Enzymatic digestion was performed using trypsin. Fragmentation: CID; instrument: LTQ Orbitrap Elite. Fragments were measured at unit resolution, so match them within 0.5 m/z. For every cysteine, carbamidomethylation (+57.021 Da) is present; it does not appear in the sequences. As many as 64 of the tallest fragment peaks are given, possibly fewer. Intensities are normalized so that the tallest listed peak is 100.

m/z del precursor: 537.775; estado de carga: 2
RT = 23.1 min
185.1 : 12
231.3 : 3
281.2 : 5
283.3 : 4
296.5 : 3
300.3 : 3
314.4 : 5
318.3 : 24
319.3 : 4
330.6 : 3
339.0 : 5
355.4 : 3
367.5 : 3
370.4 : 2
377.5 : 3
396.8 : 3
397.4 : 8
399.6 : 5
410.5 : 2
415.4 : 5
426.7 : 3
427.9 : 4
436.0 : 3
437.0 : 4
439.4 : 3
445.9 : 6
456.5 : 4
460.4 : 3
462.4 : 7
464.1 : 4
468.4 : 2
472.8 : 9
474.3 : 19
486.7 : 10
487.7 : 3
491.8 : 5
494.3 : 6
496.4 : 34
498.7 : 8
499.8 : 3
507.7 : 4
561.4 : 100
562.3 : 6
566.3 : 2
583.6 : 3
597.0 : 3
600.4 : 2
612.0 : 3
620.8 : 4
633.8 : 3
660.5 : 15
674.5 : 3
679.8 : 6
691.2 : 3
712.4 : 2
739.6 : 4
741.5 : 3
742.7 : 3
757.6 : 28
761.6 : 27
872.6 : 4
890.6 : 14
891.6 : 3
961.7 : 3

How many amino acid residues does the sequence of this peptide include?
The peptide is 10 residues long.

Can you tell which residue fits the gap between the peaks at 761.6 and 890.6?
A difference of 129.0 is observed; it matches glutamate (E), residue mass 129.0.

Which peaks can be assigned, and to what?
* 318.3 = y3
* 474.3 = y4
* 561.4 = y5
* 660.5 = y6
* 761.6 = y7
* 890.6 = y8
* 961.7 = y9
* 185.1 = b2
* 314.4 = b3
* 415.4 = b4
* 757.6 = b7
* 300.3 = y3-H2O
* 456.5 = y4-H2O
* 872.6 = y8-H2O
* 397.4 = b4-H2O
* 496.4 = b5-H2O
* 583.6 = b6-H2O
* 739.6 = b7-H2O
* 562.3 = y5 13C
* 891.6 = y8 13C

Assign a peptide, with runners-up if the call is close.
1) LAETVSRPSD (very strong, 99%)

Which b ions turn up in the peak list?
b2, b3, b4 and b7.

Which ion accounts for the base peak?
The peak at m/z 561.4 is the ion y5, which here means the last 5 residues (SRPSD), charge 1+.

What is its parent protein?
Period circadian protein (per, P07663), residues 534 to 543.

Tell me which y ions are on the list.
y3, y4, y5, y6, y7, y8 and y9.